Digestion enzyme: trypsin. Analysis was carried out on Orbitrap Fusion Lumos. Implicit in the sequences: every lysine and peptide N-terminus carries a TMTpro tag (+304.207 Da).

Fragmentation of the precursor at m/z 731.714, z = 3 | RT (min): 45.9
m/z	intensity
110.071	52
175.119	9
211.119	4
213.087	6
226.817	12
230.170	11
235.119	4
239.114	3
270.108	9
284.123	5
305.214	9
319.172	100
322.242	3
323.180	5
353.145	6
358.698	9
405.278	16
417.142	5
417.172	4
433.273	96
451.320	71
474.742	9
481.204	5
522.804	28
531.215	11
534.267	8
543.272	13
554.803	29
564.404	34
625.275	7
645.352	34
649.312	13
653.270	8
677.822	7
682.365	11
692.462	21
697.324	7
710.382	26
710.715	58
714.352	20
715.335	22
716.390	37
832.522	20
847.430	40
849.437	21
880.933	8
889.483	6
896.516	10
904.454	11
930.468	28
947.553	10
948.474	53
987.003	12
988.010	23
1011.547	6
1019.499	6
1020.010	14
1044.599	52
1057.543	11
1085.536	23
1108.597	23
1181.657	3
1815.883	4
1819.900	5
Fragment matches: 451.320 = y1 +K; 564.404 = y2 +I; 692.462 = y3 +Q; 896.516 = y5 +GM(+15.99); 1011.547 = y6 +D; 1108.597 = y7 +P; 554.803 = y7++; 880.933 = y13++; 433.273 = b1 +Q; 645.352 = b3 +PD; 716.390 = b4 +A; 847.430 = b5 +M; 948.474 = b6 +T; 1085.536 = b7 +H; 543.272 = b7++; 649.312 = b9++ +PD; 677.822 = b10++ +G; 832.522 = y5-CH4SO; 947.553 = y6-CH4SO; 1044.599 = y7-CH4SO; 522.804 = y7-CH4SO++; 1181.657 = y8-CH4SO; 930.468 = b6-H2O; 534.267 = b7-H2O++; 405.278 = a1; 1057.543 = a7; 710.382 = precursor-CH4SO+++; 211.119 = internal-TH-CO; 213.087 = internal-PD; 235.119 = internal-HP; 239.114 = internal-TH; 270.108 = internal-PDG; 284.123 = internal-PDA; 417.142 = internal-PDGM(+15.99); 653.270 = internal-PDAMTH; 110.071 = imm(H); 305.214 = intact tag; 710.715 = precursor-CH4SO+++ isotope
Sequences that fit: {"QPDAMTHPDGM(+15.99)QIK": 0.99}
Formula: C81[13C]14H155N21[15N]4O29S2; Calculated monoisotopic mass: 2192.1215 Da; Matched intensity: 71%; Bond coverage: 12 of 13; Neutral mass: 2192.120 Da